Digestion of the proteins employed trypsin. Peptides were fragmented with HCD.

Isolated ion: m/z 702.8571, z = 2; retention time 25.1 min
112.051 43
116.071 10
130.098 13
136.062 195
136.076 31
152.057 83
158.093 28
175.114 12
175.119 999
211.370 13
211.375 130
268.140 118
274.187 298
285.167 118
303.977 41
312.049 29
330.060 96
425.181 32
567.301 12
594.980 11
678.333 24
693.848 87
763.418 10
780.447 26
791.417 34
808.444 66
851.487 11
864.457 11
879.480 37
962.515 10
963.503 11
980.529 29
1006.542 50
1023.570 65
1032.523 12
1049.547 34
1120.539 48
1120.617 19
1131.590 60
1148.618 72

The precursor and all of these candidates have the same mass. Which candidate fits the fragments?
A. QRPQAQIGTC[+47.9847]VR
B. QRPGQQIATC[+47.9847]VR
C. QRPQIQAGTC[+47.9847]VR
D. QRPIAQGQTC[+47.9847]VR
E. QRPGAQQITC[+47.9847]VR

It is B, QRPGQQIATC[+47.9847]VR.

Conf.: 90%
What each peak is: 175.119 [y1]; 274.187 [y2]; 425.181 [y3]; 1120.539 [y10]; 285.167 [b2]; 567.301 [b5]; 808.444 [b7]; 879.480 [b8]; 980.529 [b9]; 158.093 [y1-NH3]; 268.140 [b2-NH3]; 678.333 [b6-NH3]; 791.417 [b7-NH3]; 962.515 [b9-H2O]; 963.503 [b9-NH3]; 780.447 [a7]; 851.487 [a8]; 693.848 [parent-H2O²⁺]